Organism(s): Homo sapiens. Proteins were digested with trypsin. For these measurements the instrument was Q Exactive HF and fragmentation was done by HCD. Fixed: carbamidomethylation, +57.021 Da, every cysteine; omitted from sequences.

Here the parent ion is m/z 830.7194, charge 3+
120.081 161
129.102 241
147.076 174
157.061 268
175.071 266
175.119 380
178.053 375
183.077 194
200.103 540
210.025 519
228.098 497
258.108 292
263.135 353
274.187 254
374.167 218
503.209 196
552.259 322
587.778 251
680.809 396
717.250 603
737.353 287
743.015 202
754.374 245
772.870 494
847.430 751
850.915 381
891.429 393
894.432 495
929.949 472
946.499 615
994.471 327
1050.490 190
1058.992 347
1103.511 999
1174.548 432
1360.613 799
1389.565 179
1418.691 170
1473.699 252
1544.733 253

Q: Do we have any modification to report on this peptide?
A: No, none.

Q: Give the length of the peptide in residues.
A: 24 residues in total.

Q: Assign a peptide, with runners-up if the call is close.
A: SSAQEEASGVALGEAPDHSYESLR (prob. 0.99)

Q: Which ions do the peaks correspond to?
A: 1103.511 = y9 | 1360.613 = y12 | 200.103 = AQ internal | 228.098 = b3-H2O | 894.432 = y17++ | 772.870 = y14++ | 929.949 = y18++ | 1174.548 = y10 | 680.809 = y12++ | 891.429 = y7 | 850.915 = y16++ | 175.119 = y1 | 1058.992 = y20++ | 994.471 = y19++ | 552.259 = y9++ | 258.108 = QE internal | 737.353 = y13++ | 157.061 = b2-H2O | 175.071 = b2 | 1544.733 = y14 | 1473.699 = y13 | 587.778 = y10++ | 754.374 = y6 | 374.167 = b4 | 503.209 = b5 | 147.076 = a2

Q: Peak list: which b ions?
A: b2, b4 and b5.

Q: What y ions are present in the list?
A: y1, y6, y7, y9, y10, y12, y13, y14, y16, y17, y18, y19 and y20.

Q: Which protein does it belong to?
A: Delta(3,5)-Delta(2,4)-dienoyl-CoA isomerase, mitochondrial (ECH1, Q13011), residues 36 to 59.